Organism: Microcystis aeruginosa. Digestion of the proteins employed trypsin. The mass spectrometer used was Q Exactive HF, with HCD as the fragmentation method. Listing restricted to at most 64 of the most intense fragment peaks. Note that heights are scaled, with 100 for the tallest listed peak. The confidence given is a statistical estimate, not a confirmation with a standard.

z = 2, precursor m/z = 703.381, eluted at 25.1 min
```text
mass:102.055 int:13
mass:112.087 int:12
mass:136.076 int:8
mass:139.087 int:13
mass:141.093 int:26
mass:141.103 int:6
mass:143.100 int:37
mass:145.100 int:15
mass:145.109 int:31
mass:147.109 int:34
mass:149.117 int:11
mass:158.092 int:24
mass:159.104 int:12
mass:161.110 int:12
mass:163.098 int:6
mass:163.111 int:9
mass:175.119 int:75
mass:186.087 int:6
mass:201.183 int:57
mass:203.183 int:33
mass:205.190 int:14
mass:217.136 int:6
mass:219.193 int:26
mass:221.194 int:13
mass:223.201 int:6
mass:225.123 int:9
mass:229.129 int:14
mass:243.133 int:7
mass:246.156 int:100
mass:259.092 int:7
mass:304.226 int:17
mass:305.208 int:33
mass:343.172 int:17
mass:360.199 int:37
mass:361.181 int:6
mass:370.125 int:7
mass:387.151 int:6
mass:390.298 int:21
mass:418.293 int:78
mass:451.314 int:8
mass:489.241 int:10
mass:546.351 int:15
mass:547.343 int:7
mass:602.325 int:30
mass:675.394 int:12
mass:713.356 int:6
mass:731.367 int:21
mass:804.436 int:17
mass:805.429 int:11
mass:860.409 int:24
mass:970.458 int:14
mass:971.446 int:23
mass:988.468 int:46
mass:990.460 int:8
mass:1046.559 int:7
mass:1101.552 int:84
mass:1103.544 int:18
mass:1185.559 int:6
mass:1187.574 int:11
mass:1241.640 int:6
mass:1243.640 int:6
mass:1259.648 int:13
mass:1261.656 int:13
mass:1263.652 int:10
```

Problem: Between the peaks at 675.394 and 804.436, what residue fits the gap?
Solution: Between the peaks lies a gap of 129.042, matching glutamate (E), for which the residue mass is 129.043.

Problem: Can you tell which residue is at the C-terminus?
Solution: Arginine, R.

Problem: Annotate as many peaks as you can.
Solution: 102.055 imm. E, 112.087 imm. R-NH3, 158.092 y1-NH3, 175.119 y1, 186.087 int NA, 225.123 int EL-H2O, 229.129 y2-NH3, 243.133 int EL, 246.156 y2, 259.092 int EE, 343.172 y3-NH3, 360.199 y3, 387.151 int QEE, 390.298 a1, 418.293 b1, 489.241 y4, 546.351 b2, 602.325 y5, 675.394 b3, 713.356 y6-H2O, 731.367 y6, 804.436 b4, 860.409 y7, 970.458 y8-H2O, 971.446 y8-NH3, 988.468 y8, 1046.559 b6

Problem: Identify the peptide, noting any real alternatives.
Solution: (itraq8)-IQEELENAR, high

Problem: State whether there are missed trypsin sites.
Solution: It has none.

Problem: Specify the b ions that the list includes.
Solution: b1, b2, b3, b4 and b6.

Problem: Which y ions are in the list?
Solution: y1, y2, y3, y4, y5, y6, y7 and y8.